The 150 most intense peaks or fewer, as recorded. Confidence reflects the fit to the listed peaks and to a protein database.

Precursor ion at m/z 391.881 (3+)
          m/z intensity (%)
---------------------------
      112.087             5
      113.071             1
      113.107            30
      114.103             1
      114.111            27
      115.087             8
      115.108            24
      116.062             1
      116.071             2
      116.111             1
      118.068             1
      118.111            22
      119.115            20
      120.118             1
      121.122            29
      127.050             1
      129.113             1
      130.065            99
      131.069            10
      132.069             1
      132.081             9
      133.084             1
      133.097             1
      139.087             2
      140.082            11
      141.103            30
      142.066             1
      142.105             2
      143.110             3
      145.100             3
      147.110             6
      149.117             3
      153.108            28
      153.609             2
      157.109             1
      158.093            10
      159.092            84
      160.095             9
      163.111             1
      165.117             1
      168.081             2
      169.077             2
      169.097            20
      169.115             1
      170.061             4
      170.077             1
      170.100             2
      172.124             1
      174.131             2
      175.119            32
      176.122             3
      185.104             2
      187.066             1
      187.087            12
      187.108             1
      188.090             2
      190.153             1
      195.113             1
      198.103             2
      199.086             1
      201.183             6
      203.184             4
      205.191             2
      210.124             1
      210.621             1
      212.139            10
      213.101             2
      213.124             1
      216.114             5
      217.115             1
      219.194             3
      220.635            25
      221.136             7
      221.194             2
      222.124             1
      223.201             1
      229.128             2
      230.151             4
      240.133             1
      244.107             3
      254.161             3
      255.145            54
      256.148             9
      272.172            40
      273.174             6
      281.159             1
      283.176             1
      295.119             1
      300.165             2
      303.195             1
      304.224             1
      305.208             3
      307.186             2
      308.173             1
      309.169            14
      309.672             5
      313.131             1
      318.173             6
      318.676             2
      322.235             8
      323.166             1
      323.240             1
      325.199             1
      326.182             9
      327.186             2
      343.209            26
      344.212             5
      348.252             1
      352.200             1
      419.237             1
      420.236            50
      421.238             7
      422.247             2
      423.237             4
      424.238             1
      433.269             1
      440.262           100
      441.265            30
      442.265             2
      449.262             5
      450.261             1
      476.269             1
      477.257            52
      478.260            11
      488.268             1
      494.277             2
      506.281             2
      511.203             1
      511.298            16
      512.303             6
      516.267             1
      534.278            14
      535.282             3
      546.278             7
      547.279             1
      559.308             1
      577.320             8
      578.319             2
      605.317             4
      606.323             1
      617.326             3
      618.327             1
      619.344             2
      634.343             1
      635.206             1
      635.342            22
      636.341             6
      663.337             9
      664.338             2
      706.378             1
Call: (+304.21)-DGWAPAPR
Probability correct: 99%
Modifications: an iTRAQ 8-plex tag on the N-terminus | Explained intensity: 69% | Bonds covered: 7 of 7 | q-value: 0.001 | Stretches of unproven order: none
Ion assignments:
| m/z | ion |
|---|---|
| 112.087 | immonium R-NH3 |
| 113.107 | reporter |
| 114.103 | reporter |
| 114.111 | reporter |
| 115.108 | reporter |
| 116.111 | reporter |
| 118.111 | reporter |
| 119.115 | reporter |
| 120.118 | reporter |
| 121.122 | reporter |
| 129.113 | immonium R |
| 141.103 | AP-CO internal |
| 142.105 | AP-CO internal 13C |
| 157.109 | y1-H2O |
| 158.093 | y1-NH3 |
| 159.092 | immonium W |
| 160.095 | immonium W 13C |
| 169.097 | AP internal |
| 175.119 | y1 |
| 176.122 | y1 13C |
| 216.114 | GW-CO internal |
| 217.115 | GW-CO internal 13C |
| 220.635 | y4^2 |
| 221.136 | y4^2 13C |
| 240.133 | APA internal |
| 244.107 | GW internal |
| 254.161 | y2-H2O |
| 255.145 | y2-NH3 |
| 256.148 | y2-NH3 13C |
| 272.172 | y2 |
| 273.174 | y2 13C |
| 325.199 | y3-H2O |
| 326.182 | y3-NH3 |
| 327.186 | y3-NH3 13C |
| 343.209 | y3 |
| 344.212 | y3 13C |
| 420.236 | b1 |
| 421.238 | b1 13C |
| 423.237 | y4-NH3 |
| 424.238 | y4-NH3 13C |
| 440.262 | y4 |
| 441.265 | y4 13C |
| 442.265 | y4 13C2 |
| 449.262 | a2 |
| 477.257 | b2 |
| 478.260 | b2 13C |
| 511.298 | y5 |
| 512.303 | y5 13C |
| 635.342 | a3 |
| 636.341 | a3 13C |
| 663.337 | b3 |
| 664.338 | b3 13C |

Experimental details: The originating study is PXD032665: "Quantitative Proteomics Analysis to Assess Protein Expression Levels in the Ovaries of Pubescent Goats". This one is from Capra hircus. enzyme=trypsin. These spectra were measured on Q Exactive HF.